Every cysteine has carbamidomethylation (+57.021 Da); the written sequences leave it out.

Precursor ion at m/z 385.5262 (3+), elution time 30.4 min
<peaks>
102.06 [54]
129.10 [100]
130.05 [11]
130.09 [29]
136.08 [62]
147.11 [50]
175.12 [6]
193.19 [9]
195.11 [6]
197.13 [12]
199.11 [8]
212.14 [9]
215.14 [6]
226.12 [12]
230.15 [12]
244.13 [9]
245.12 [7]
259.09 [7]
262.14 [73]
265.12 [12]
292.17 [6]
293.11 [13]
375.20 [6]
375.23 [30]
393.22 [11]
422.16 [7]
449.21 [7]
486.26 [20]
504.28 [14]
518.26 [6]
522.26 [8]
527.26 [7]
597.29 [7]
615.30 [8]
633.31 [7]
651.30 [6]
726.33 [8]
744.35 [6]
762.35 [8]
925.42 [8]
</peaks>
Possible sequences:
- TKYEEEIN(+0.98)K	99%
Mods: deamidation on N8; From protein: Keratin, type II cytoskeletal 4 (KRT4, P19013); Position in protein: 225-233; Taxon: Homo sapiens
Fragment ions:
mz,ion
147.11,y1
262.14,y2
375.23,y3
633.31,y5
762.35,y6
925.42,y7
527.26,y8++
230.15,b2
393.22,b3
522.26,b4
651.30,b5
129.10,y1-H2O
130.09,y1-NH3
244.13,y2-H2O
245.12,y2-NH3
486.26,y4-H2O
615.30,y5-H2O
744.35,y6-H2O
518.26,y8-H2O++
212.14,b2-H2O
375.20,b3-H2O
259.09,internal EE
265.12,internal YE-CO
292.17,internal KY
293.11,internal YE
422.16,internal YEE
102.06,imm E
136.08,imm Y

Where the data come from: Origin (species): Homo sapiens. Experimental condition: material: saliva; clinical group: healthy; fraction: 5. The digesting enzyme was trypsin. Precursor fragmentation: HCD.